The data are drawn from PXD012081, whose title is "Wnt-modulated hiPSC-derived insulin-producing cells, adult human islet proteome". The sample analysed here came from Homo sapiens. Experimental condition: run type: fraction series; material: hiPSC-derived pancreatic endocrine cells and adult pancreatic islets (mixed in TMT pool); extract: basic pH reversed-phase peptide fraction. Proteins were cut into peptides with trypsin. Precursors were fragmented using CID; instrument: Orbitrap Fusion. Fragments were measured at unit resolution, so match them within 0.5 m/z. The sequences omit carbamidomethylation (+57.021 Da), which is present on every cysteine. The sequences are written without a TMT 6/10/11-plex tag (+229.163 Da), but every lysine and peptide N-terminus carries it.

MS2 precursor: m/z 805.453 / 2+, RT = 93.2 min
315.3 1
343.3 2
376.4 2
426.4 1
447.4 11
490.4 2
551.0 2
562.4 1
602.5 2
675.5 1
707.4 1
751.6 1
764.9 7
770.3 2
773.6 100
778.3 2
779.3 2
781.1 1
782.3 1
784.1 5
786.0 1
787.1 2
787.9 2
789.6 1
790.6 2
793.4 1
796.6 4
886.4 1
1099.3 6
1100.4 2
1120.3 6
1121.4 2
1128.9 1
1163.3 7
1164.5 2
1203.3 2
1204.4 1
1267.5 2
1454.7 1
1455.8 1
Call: IM(+15.99)PNSFIDAK - confident, 99%
Modified residues: oxidation on M2; Share of listed intensity explained: 17%; Backbone bonds with an ion: 2 of 9; Protein: Protogenin (PRTG, Q2VWP7); Position in protein: 1022-1031; Taxon: Homo sapiens; Measured neutral mass: 1608.891 Da; Stretches of unproven order: I1-M2, P3-D8, A9-K10
Annotated peaks: y2 at 447.4 | b5-H2O at 770.3 | precursor-H2O^2+ at 796.6 | y8 at 1120.3 | y8 iso1 at 1121.4 | b8 at 1163.3 | b8 iso1 at 1164.5